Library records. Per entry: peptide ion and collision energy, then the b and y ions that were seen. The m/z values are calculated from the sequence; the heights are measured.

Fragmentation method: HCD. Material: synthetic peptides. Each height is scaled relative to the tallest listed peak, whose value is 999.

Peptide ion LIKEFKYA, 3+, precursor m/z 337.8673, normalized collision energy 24
227.175 40 b2
253.118 100 y2
381.213 100 y3
393.213 689 y6++
449.755 999 y7++
461.773 20 b7++
484.313 10 b4
528.282 140 y4
657.324 420 y5
759.476 10 b6
785.419 180 y6

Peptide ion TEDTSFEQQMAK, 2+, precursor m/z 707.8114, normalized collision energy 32
147.113 260 y1
218.150 230 y2
231.098 999 b2
346.124 480 b3
349.190 310 y3
441.213 30 y7++
447.172 110 b4
477.249 230 y4
605.308 330 y5
734.350 609 y6
881.419 679 y7
968.451 819 y8
1069.498 460 y9
1184.525 989 y10
1313.568 30 y11

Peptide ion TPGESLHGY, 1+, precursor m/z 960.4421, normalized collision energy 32
256.129 40 b3
376.162 999 y3
385.172 40 b4
472.204 80 b5
489.246 70 y4
576.278 120 y5
585.288 80 b6
705.320 60 y6
722.347 210 b7
762.342 250 y7
779.368 120 b8
859.394 230 y8

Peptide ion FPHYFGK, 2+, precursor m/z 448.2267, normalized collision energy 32
147.113 150 y1
204.134 300 y2
245.128 160 b2
326.166 999 y5++
351.203 330 y3
374.692 769 y6++
382.187 90 b3
514.266 559 y4
545.251 70 b4
651.325 490 y5
692.319 20 b5
748.378 260 y6

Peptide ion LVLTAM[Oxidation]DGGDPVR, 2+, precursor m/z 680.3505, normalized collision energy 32
175.119 110 y1
213.160 939 b2
326.244 120 b3
371.240 999 y3
427.292 70 b4
431.690 150 y8++
467.208 120 y9++
486.267 40 y4
498.329 20 b5
517.732 80 y10++
543.289 60 y5
574.274 110 y11++
600.310 470 y6
715.337 470 y7
862.372 380 y8
933.409 480 y9
1034.457 659 y10
1147.541 430 y11
1246.610 20 y12

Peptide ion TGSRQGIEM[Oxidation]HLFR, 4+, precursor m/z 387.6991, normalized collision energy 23
159.076 40 b2
286.669 30 y4++
322.187 50 y2
360.187 50 y5++
424.708 30 y6++
434.896 10 y10+++
435.271 50 y3
463.907 320 y11+++
481.250 20 y7++
482.914 999 y12+++
509.761 20 y8++
572.330 40 y4

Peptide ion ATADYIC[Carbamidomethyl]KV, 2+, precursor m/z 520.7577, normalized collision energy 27
118.086 40 y1
173.092 480 b2
246.181 170 y2
341.683 30 y5++
359.156 100 b4
406.212 300 y3
434.715 60 y7++
462.218 20 b8++
485.239 110 y8++
519.296 240 y4
522.219 60 b5
635.304 60 b6
682.359 300 y5
795.334 30 b7
797.386 470 y6
868.423 999 y7
923.429 20 b8
969.471 90 y8

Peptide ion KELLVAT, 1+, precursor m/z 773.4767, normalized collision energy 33
120.066 143 y1
191.103 65 y2
258.145 661 b2
290.171 52 y3
371.229 843 b3
484.313 856 b4
583.381 999 b5
654.419 467 b6

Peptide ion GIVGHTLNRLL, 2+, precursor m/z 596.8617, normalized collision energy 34
132.102 136 y1
171.113 522 b2
245.186 23 y2
270.181 91 b3
327.203 45 b4
396.722 45 b8++
401.287 68 y3
433.764 500 y7++
462.275 409 y8++
464.262 136 b5
474.772 159 b9++
511.809 386 y9++
515.330 204 y4
531.314 68 b10++
565.309 68 b6
628.414 454 y5
729.462 999 y6
792.436 45 b8
866.521 318 y7
923.542 908 y8
1022.611 295 y9

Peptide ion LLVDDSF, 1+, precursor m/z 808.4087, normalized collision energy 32
166.086 90 y1
227.175 999 b2
253.118 190 y2
326.244 70 b3
368.145 40 y3
441.271 80 b4
483.172 20 y4
556.298 30 b5
582.241 50 y5
643.330 30 b6

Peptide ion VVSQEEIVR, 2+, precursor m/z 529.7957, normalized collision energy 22
175.119 40 y1
199.144 519 b2
274.187 30 y2
286.176 50 b3
387.211 10 y6++
387.271 30 y3
414.235 20 b4
430.727 300 y7++
480.261 70 y8++
516.314 70 y4
543.277 20 b5
645.357 130 y5
773.415 70 y6
785.404 10 b7
860.447 999 y7
959.516 40 y8